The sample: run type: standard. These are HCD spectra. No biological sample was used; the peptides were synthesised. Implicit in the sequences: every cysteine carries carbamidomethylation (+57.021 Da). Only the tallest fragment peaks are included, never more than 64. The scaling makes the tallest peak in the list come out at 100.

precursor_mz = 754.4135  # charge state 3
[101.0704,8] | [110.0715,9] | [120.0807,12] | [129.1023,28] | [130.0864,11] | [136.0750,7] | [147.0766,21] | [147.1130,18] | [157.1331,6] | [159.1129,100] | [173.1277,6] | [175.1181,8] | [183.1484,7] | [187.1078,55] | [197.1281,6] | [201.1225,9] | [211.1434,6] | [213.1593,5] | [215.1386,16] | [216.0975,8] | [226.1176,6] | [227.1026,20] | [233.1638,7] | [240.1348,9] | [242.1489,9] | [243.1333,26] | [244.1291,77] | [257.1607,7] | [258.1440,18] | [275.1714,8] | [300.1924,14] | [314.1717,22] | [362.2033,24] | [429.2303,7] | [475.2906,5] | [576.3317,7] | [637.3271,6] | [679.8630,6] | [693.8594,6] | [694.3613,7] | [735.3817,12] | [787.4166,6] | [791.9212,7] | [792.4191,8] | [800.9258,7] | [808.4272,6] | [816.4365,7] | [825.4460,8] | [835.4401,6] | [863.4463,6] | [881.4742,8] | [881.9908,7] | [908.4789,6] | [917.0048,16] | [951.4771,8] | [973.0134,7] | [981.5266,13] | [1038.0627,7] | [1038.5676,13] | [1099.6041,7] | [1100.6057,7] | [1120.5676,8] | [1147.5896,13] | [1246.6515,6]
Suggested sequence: SVLEALQQHRPSPELTLSQK (near certain, 99%)
Modified residues: none
Molecular formula: C98H165N29O32
Monoisotopic mass: 2260.2175 Da
Error: +0.5 ppm
Bonds covered: 10 of 19
Measured neutral mass: 2260.219 Da
Ion assignments: 147.11 = y1; 275.17 = y2; 362.20 = y3; 475.29 = y4; 576.33 = y5; 1099.60 = y10; 881.47 = y15^2; 917.00 = y16^2; 981.53 = y17^2; 1038.06 = y18^2; 187.11 = b2; 300.19 = b3; 429.23 = b4; 129.10 = y1-H2O; 130.09 = y1-NH3; 257.16 = y2-H2O; 258.14 = y2-NH3; 816.44 = y14-NH3^2; 908.48 = y16-NH3^2; 973.01 = y17-NH3^2; 159.11 = a2; 173.13 = internal-LS-CO; 197.13 = internal-LT-H2O; 201.12 = internal-LS; 213.16 = internal-VL; 215.14 = internal-LT; 216.10 = internal-SQ; 227.10 = internal-PE; 242.15 = internal-LQ; 243.13 = internal-LE; 314.17 = internal-LEA; 101.07 = immonium Q; 110.07 = immonium H; 1038.57 = y18^2 M+1; 1100.61 = y10 M+1